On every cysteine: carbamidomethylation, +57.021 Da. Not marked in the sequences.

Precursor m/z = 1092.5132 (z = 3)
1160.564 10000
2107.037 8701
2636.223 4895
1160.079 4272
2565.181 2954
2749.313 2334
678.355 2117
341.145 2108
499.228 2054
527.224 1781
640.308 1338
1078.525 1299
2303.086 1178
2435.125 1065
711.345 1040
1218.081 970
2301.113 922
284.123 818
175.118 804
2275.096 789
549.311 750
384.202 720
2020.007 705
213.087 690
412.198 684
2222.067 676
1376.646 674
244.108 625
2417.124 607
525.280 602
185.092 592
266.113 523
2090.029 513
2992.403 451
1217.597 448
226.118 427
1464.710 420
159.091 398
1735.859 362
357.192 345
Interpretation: DPAGWLAMDPDSGQVTAVGTLDREDEQFVR (confidence 99%)
Modified residues: none
Calculated monoisotopic mass: 3274.5201 Da
Precursor mass error: -0.7 ppm
Intensity explained: 68%
Bonds covered: 15 of 29
Neutral mass: 3274.518 Da
Stretches of unproven order: D1-P2, M8-P10, G13-V15, T16-V18, G19-D22, R23-D25, Q27-V29
Peak labels: 159.091 -> imm. W; 175.118 -> y1; 185.092 -> a2; 213.087 -> b2; 226.118 -> PAG internal; 244.108 -> GW internal; 266.113 -> b3-H2O; 284.123 -> b3; 341.145 -> b4; 357.192 -> GWL internal; 412.198 -> PAGW internal; 499.228 -> a5; 525.280 -> PAGWL internal; 527.224 -> b5; 549.311 -> y4; 640.308 -> b6; 678.355 -> y5; 711.345 -> b7; 1078.525 -> y8; 1464.710 -> y12; 1735.859 -> y15; 2020.007 -> y18; 2090.029 -> y19-NH3; 2107.037 -> y19; 2222.067 -> y20; 2301.113 -> y21-H2O; 2417.124 -> y22-NH3; 2565.181 -> y23; 2636.223 -> y24; 2749.313 -> y25; 2992.403 -> y27

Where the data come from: The peptides result from digestion with trypsin. Instrument used: Orbitrap Fusion Lumos.